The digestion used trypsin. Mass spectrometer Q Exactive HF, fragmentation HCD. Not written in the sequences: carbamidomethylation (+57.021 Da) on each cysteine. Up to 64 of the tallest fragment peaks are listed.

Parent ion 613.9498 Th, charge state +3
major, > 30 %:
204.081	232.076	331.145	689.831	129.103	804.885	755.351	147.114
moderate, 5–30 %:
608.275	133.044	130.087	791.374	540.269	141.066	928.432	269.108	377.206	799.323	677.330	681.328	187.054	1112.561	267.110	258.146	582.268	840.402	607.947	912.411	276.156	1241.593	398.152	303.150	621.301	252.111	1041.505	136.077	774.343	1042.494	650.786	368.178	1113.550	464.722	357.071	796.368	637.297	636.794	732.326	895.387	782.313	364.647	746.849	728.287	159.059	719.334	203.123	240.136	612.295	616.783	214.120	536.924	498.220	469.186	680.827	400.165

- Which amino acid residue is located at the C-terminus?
  Lysine (K).

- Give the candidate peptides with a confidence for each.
  CAVMHEALHNHYTEK
Probability correct: 0.99
Also possible: none close

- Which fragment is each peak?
  129.103 y1-H2O, 130.087 y1-NH3, 133.044 a1, 136.077 immonium Y, 147.114 y1, 204.081 a2, 232.076 b2, 252.111 int HN, 258.146 y2-H2O, 267.110 int HE, 269.108 int MH, 276.156 y2, 303.150 a3, 331.145 b3, 364.647 b6²⁺, 368.178 int VMH, 377.206 y3, 398.152 int MHE, 400.165 b7²⁺, 464.722 y7²⁺, 469.186 int MHEA, 536.924 y13³⁺, 540.269 y4, 582.268 b10²⁺, 607.947 prec-H2O³⁺, 608.275 prec-NH3³⁺, 612.295 y10-H2O²⁺, 621.301 y10²⁺, 650.786 b11²⁺, 677.330 y5, 680.827 y11-H2O²⁺, 689.831 y11²⁺, 728.287 b6, 732.326 b12²⁺, 755.351 y12²⁺, 774.343 y6-NH3, 791.374 y6, 796.368 y13-NH3²⁺, 799.323 b7, 804.885 y13²⁺, 840.402 y14²⁺, 912.411 b8, 928.432 y7, 1041.505 y8, 1112.561 y9, 1241.593 y10